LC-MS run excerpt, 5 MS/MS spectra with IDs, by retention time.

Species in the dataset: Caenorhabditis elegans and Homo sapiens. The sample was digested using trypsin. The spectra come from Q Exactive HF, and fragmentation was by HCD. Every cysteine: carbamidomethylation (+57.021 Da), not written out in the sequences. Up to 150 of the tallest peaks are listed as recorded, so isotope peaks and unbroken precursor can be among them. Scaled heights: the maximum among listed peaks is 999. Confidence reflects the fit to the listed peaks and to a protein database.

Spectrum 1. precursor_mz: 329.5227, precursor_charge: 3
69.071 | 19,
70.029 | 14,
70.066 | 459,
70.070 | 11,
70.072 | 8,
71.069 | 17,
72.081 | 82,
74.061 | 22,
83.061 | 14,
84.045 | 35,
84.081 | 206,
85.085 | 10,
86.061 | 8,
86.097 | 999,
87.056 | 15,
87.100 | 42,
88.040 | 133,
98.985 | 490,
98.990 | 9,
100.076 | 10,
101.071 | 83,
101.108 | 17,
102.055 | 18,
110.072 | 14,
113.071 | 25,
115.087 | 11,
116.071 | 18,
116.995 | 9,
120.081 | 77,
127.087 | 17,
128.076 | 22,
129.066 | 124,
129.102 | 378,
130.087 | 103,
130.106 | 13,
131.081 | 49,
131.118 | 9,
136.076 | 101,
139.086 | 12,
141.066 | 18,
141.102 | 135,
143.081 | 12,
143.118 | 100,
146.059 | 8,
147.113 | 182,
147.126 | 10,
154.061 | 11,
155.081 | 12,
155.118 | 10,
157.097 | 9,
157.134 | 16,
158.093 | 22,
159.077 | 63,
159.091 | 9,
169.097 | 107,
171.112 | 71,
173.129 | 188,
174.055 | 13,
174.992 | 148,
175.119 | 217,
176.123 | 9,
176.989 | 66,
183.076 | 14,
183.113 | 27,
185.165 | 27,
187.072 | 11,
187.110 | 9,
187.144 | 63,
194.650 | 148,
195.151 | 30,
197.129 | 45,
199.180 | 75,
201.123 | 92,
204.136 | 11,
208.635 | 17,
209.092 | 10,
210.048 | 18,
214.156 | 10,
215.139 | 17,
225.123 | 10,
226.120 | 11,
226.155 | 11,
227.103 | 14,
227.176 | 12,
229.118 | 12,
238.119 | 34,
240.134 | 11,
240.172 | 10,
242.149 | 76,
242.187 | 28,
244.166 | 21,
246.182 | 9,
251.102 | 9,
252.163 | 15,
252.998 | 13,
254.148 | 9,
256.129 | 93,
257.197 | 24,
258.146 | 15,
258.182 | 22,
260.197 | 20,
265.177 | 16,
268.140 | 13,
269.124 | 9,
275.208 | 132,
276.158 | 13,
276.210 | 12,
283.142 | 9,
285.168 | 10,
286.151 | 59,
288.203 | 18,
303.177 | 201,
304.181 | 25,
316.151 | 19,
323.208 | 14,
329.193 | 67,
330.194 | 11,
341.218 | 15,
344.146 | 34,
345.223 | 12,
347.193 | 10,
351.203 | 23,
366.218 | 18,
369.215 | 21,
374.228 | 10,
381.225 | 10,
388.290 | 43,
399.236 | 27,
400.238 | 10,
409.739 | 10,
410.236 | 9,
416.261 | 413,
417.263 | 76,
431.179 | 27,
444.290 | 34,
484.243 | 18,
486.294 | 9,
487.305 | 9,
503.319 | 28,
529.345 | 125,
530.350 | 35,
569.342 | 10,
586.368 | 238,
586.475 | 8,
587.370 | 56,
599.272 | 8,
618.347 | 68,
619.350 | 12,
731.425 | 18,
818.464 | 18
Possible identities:
1. PASLDDIKK, very high, 99%
Marked peaks: immonium P = 70.066; immonium P 13C = 71.069; y1++ = 74.061; immonium K-NH3 = 84.081; immonium K-NH3 13C = 85.085; immonium L/I = 86.097; immonium L/I 13C = 87.100; immonium D = 88.040; immonium K = 101.108; y1-H2O = 129.102; y1-NH3 = 130.087; y1-H2O 13C = 130.106; a2 = 141.102; y1 = 147.113; b2 = 169.097; y3++ = 194.650; y3++ 13C = 195.151; b3-H2O = 238.119; y4++ = 252.163; b3 = 256.129; y2-H2O = 257.197; y2-NH3 = 258.182; y2 = 275.208; y2 13C = 276.210; int SLD = 316.151; a4 = 341.218; int LDD = 344.146; b4-H2O = 351.203; y6++ = 366.218; b4 = 369.215; y3 = 388.290; y7++ = 409.739; y7++ 13C = 410.236; int SLDD = 431.179; b5 = 484.243; y4-NH3 = 486.294; y4 = 503.319; b6 = 599.272; y5 = 618.347; y5 13C = 619.350; y6 = 731.425; y7 = 818.464

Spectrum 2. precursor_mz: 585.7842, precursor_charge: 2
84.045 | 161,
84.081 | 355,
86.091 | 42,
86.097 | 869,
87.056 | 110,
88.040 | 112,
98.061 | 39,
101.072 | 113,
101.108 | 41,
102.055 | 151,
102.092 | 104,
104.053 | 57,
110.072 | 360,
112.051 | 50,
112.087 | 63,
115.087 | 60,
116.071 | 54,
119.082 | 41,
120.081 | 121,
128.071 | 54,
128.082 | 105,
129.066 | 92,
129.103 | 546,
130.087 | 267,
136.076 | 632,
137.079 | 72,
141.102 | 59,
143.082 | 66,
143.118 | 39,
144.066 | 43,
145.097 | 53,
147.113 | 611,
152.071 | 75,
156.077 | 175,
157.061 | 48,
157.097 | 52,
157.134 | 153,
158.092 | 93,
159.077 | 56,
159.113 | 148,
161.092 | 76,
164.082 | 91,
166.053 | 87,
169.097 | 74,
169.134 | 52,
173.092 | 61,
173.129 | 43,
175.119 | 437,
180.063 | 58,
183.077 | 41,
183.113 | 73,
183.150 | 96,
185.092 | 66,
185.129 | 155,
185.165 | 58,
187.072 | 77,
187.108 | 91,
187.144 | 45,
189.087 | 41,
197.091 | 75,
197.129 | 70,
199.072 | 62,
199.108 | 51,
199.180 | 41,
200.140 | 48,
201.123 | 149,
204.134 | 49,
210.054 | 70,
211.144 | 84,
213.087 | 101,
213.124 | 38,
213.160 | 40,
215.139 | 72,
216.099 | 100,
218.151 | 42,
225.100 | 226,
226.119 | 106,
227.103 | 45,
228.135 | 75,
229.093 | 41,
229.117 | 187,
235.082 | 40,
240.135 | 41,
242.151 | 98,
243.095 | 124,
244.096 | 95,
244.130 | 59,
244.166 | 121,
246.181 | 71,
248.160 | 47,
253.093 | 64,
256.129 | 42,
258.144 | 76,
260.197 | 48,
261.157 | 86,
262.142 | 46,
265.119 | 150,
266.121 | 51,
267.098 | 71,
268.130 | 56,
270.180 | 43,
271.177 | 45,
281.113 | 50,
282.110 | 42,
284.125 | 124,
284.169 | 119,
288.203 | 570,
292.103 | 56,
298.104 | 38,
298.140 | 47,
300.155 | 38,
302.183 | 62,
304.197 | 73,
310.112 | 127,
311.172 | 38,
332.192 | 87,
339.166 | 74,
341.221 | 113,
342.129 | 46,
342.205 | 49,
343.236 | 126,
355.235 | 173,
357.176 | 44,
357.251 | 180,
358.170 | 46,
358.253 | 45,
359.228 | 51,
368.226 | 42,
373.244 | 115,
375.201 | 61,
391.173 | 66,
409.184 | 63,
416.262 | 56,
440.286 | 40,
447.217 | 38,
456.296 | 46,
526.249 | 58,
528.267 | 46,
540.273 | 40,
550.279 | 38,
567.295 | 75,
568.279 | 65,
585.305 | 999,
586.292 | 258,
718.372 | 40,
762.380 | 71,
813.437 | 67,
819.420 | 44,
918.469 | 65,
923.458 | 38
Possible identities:
1. N[Deamidated]HGVIMADANK, very high, 99%
Marked peaks: immonium K-NH3 = 84.081; immonium L/I = 86.097; immonium N = 87.056; a1 = 88.040; immonium K = 101.108; immonium M = 104.053; immonium H = 110.072; y1-H2O = 129.103; y1-NH3 = 130.087; y1 = 147.113; a2 = 225.100; b2-H2O = 235.082; y2-NH3 = 244.130; b2 = 253.093; y2 = 261.157; int GVI = 270.180; b3-H2O = 292.103; b3 = 310.112; y3 = 332.192; b4-H2O = 391.173; b4 = 409.184; y4 = 447.217; y10++ = 528.267; y7 = 762.380; y9 = 918.469

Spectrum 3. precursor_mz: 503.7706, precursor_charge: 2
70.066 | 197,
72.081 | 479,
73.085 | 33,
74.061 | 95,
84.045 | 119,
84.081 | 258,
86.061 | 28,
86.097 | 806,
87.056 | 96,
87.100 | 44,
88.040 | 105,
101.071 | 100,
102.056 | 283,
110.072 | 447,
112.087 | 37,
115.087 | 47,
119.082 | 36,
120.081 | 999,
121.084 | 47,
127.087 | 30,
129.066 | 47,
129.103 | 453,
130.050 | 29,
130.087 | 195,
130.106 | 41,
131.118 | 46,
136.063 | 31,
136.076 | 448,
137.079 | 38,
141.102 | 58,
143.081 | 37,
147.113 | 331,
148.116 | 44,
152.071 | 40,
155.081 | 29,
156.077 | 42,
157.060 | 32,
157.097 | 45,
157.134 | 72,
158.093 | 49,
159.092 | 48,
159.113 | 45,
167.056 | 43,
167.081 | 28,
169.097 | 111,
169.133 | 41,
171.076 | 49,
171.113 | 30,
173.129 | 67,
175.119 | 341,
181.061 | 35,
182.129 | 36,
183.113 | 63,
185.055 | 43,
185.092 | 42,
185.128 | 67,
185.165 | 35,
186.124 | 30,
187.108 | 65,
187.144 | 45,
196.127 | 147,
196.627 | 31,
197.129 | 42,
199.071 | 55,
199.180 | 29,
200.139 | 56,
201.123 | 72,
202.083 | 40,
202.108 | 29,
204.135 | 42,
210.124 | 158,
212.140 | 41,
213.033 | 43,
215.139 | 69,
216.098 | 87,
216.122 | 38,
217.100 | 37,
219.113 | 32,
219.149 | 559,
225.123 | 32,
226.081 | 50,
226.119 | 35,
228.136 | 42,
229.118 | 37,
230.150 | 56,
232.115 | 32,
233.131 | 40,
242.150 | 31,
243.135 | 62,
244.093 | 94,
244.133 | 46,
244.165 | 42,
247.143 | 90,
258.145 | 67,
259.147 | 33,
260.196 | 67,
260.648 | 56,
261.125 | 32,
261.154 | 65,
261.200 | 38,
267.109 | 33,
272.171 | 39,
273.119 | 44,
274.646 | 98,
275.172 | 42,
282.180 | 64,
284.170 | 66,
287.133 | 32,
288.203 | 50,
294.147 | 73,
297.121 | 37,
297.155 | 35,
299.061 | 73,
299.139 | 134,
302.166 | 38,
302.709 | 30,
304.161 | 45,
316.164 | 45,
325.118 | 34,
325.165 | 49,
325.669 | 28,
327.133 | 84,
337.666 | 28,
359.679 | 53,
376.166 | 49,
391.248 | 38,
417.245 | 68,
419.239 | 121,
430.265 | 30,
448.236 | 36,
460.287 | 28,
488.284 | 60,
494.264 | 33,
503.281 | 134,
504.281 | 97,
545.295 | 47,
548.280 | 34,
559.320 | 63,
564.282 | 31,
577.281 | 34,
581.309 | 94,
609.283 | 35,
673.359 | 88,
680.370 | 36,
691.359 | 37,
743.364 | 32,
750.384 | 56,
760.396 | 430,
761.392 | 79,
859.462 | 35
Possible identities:
1. FVSNAALER, high, 95%
Marked peaks: immonium V = 72.081; immonium V 13C = 73.085; immonium E-H2O = 84.045; immonium L/I = 86.097; immonium N = 87.056; immonium L/I 13C = 87.100; immonium E = 102.056; immonium R-NH3 = 112.087; immonium F = 120.081; immonium F 13C = 121.084; y1-NH3 = 158.093; y1 = 175.119; a2 = 219.149; b2 = 247.143; int SNA = 273.119; y2-NH3 = 287.133; y2 = 304.161; b3-H2O = 316.164; y3 = 417.245; y4 = 488.284; y5 = 559.320; y6 = 673.359; y7-NH3 = 743.364; y7 = 760.396; y7 13C = 761.392; y8 = 859.462

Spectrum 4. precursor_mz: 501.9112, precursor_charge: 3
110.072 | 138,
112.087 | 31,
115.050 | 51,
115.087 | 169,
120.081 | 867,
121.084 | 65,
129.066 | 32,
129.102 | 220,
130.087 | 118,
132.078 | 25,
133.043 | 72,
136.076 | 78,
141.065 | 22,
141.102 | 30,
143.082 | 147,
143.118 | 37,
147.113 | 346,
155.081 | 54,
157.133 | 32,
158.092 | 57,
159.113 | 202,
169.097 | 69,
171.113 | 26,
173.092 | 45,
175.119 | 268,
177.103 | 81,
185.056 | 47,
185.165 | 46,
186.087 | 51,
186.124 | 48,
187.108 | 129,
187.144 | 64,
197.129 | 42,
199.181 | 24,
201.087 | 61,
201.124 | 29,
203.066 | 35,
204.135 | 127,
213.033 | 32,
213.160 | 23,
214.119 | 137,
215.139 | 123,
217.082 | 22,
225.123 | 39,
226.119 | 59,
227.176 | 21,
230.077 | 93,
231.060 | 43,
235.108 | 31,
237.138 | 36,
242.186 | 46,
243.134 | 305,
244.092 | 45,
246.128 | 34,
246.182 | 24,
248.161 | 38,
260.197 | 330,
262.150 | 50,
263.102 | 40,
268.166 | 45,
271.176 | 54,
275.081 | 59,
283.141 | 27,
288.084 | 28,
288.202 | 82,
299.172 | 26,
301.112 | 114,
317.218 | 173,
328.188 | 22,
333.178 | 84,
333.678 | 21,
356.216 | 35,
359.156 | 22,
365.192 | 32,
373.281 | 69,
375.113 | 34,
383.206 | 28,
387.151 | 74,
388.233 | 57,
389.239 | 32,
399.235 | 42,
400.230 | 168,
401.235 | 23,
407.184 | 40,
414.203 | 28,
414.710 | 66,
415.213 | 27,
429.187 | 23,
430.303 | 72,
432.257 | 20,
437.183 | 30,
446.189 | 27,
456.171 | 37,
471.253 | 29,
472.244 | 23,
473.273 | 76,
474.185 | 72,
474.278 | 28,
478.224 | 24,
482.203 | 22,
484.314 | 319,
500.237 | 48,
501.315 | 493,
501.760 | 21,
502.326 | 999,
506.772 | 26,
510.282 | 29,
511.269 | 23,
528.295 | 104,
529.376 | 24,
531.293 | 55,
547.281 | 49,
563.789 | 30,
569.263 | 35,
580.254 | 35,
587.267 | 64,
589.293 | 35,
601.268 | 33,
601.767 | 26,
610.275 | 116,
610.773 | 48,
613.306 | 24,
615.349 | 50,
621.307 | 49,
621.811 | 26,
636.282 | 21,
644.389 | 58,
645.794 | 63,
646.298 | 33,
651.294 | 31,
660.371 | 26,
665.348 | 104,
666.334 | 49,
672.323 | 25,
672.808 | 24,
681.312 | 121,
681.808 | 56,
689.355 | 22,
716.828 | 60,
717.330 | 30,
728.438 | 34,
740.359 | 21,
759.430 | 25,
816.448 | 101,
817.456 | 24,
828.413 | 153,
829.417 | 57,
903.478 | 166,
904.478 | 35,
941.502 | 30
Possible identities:
1. GGFDNAIYHQPQR picked at isotope +1, very high, 99%
Marked peaks: immonium H = 110.072; immonium R-NH3 = 112.087; b2 = 115.050; immonium F = 120.081; immonium F 13C = 121.084; immonium Y = 136.076; y1-NH3 = 158.092; y1 = 175.119; int NAI = 299.172; int DNA = 301.112; y5++ = 333.178; y5++ 13C = 333.678; y3-NH3 = 383.206; y3 = 400.230; y3 13C = 401.235; y6++ = 414.710; y6++ 13C = 415.213; int YHQ = 429.187; y7++ = 471.253; y8++ = 506.772; y4-H2O = 510.282; y4-NH3 = 511.269; y4 = 528.295; y9++ = 563.789; y10++ = 621.307; y10++ 13C = 621.811; y5 = 665.348; y6 = 828.413; y6 13C = 829.417; y7 = 941.502

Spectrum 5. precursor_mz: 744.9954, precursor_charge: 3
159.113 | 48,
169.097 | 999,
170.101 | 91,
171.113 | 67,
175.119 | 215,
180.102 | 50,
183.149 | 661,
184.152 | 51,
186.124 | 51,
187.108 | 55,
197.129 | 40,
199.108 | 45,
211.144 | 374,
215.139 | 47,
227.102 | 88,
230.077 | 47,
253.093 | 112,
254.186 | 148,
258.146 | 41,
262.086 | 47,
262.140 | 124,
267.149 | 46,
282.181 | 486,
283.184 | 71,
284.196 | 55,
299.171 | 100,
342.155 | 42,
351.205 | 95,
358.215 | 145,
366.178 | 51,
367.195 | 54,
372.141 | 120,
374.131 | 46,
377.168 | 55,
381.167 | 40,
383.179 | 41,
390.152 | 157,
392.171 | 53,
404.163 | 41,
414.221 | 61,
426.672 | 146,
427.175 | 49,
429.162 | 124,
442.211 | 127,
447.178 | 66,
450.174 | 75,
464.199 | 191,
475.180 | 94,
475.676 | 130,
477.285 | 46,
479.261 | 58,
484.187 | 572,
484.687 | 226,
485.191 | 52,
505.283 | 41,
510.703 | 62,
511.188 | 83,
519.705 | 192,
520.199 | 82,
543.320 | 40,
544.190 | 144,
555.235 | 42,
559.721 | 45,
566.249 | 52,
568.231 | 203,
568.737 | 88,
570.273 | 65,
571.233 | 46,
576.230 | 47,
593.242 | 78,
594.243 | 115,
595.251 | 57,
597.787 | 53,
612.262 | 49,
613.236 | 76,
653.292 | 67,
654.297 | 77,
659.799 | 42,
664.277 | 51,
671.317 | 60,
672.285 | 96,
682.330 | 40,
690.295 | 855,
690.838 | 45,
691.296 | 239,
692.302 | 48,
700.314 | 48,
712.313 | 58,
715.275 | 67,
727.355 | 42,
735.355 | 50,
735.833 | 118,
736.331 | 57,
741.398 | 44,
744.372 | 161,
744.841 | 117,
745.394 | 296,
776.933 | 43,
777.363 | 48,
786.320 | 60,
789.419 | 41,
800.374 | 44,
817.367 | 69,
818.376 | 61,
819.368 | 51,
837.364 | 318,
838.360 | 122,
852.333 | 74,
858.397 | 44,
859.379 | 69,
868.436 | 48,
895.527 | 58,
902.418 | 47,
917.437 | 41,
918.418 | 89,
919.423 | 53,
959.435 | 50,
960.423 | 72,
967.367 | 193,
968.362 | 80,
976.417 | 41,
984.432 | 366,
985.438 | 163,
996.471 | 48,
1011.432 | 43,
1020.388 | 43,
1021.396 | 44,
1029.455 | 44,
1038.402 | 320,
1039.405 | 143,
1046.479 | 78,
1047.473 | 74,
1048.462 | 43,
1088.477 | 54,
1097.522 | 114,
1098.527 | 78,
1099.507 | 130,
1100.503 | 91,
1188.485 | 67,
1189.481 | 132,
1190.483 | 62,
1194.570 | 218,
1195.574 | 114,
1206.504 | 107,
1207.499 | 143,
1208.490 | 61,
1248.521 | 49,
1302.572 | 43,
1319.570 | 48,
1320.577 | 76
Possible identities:
1. DHHGFSGNDAPIFFPESDDK picked at isotope +1, very high, 99%
Marked peaks: int AP = 169.097; int AP 13C = 170.101; int PI-CO = 183.149; int PI-CO 13C = 184.152; int PE-CO = 199.108; int PI = 211.144; int PE = 227.102; int ND = 230.077; b2 = 253.093; y2 = 262.140; int API = 282.181; int API 13C = 283.184; int HGF = 342.155; int PIF = 358.215; b3-H2O = 372.141; int SGND = 374.131; y3 = 377.168; b3 = 390.152; b8++ = 426.672; b8++ 13C = 427.175; b4-H2O = 429.162; b4 = 447.178; y4 = 464.199; b9-H2O++ = 475.180; b9-NH3++ = 475.676; b9++ = 484.187; b9++ 13C = 484.687; b9++ 13C2 = 485.191; int PIFF = 505.283; b10-H2O++ = 510.703; b10-NH3++ = 511.188; b10++ = 519.705; int PESDD = 544.190; b11-NH3++ = 559.721; a5 = 566.249; b11++ = 568.231; b11++ 13C = 568.737; b5-H2O = 576.230; y5 = 593.242; b5 = 594.243; b5 13C = 595.251; y10++ = 597.787; y6-H2O = 672.285; y6 = 690.295; y6 13C = 691.296; y6 13C2 = 692.302; y7 = 837.364; y7 13C = 838.360; b8 = 852.333; b9 = 967.367; b9 13C = 968.362; y8 = 984.432; y8 13C = 985.438; b10-H2O = 1020.388; b10-H2O 13C = 1021.396; b10 = 1038.402; b10 13C = 1039.405; y9 = 1097.522; y9 13C = 1098.527; y10 = 1194.570; y10 13C = 1195.574